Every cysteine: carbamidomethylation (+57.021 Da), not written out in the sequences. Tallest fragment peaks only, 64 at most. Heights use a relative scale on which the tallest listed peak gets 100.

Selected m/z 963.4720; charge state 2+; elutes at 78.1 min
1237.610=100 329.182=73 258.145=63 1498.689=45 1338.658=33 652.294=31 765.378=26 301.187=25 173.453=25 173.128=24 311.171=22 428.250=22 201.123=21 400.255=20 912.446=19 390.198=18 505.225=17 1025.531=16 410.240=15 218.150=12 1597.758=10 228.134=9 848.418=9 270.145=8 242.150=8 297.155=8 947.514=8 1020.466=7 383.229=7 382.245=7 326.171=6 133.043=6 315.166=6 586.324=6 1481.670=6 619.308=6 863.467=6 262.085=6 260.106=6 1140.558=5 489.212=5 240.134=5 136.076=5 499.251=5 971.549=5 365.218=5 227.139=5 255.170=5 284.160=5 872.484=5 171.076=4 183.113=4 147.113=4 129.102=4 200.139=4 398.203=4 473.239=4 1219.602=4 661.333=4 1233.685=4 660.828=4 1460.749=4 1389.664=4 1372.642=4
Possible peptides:
- SLGAVCTPDLFLFDGDAK - secure
Mods: only the fixed ones
Calculated mass: 1924.9241 Da
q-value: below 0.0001
Protein: Peroxiredoxin-like protein (SMUL_1923, A0AA86DYF0)
Organism: Sulfurospirillum multivorans
Order not shown by the fragments: S1-L2, G15-D16
Fragment matches: y11 (1237.610), b4 (329.182), b3 (258.145), y13 (1498.689), y12 (1338.658), y6 (652.294), y7 (765.378), a4 (301.187), a2 (173.128), b4-18 (311.171), b5 (428.250), b2 (201.123), a5 (400.255), y8 (912.446), y4 (390.198), y5 (505.225), y9 (1025.531), b5-18 (410.240), y2 (218.150), y14 (1597.758), GAV internal (228.134), LGA internal (242.150), PDL internal (326.171), C(cam) immonium (133.043), y3-18 (315.166), PDLFL internal (586.324), y13-17 (1481.670), y11^2 (619.308), CT internal (262.085), VC internal (260.106), y10 (1140.558), b3-18 (240.134), b2-18 (183.113), y1 (147.113), y1-18 (129.102), y2-18 (200.139), PDLF internal (473.239), y11-18 (1219.602), y12-18^2 isotope (661.333), y12-18^2 (660.828)

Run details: The study's record names Sulfurospirillum multivorans and Sulfurospirillum cavolei NBRC 109482. Conditions of this sample: material: cells; extract: crude extract, short SDS gel cleanup. Proteins were digested with trypsin. Note that the data were acquired on Orbitrap Fusion with HCD fragmentation.